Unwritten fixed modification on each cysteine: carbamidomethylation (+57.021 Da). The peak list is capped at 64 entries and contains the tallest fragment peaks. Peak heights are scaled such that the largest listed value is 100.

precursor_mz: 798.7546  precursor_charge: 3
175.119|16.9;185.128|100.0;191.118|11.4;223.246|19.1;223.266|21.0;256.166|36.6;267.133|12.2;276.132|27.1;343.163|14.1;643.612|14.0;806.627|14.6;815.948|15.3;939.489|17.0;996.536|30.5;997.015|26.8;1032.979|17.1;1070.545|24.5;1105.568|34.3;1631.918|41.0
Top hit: LAAFDMDGTLLDGRLVFALAER
Posterior probability: 0.60
Observed mass: 2393.242 Da
Peak annotations: 185.128 (b2), 256.166 (b3), 1105.568 (y20++), 175.119 (y1)

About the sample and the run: The sample originates from Nitrososphaera viennensis EN76. Sample conditions: strain: EN76; material: cells; treatment: copper limitation (TETA chelator); time: 13 days; extract: TRIzol protein extract. Cleavage enzyme: trypsin. The instrument in this experiment was Q Exactive Plus. Where isotope peaks gave a fragment's charge, it was converted to its singly charged m/z.